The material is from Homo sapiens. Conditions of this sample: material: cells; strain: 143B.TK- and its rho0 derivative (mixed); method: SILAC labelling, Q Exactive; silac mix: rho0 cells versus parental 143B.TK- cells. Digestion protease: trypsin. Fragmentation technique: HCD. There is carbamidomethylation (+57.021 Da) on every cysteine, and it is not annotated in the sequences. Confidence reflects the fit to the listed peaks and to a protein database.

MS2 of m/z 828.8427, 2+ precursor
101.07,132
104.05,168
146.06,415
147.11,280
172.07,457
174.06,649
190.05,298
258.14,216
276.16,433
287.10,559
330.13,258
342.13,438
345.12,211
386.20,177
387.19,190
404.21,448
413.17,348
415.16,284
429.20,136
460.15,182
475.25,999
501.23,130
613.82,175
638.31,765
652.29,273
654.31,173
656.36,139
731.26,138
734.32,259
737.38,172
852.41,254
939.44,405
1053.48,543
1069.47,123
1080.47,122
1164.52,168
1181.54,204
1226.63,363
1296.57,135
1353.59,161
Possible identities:
1. (+42.01)-M(+15.99)NGDQNSDVYAQEK (very high)
Mods: acetylation on the N-terminus and oxidation on M1; Formula: C66H101N19O29S; Calculated mass: 1655.6733 Da; Precursor error: -1.5 ppm; Backbone bonds with an ion: 13 of 13; Organism: Homo sapiens
Peak assignments: y_4 at 475.25, y_5 at 638.31, internal NGD at 287.10, y_9 at 1053.48, internal NG at 172.07, y_3 at 404.21, y_2 at 276.16, y_8 at 939.44, b_1 at 190.05, internal NGDQ at 415.16, y_1 at 147.11, y_13++ at 734.32, y_7 at 852.41, y_2-H2O at 258.14, y_10 at 1181.54, y_3-NH3 at 387.19, y_3-H2O at 386.20, y_6 at 737.38, immonium M at 104.05, y_10-NH3 at 1164.52, y_12 at 1353.59, y_11 at 1296.57, immonium Q at 101.07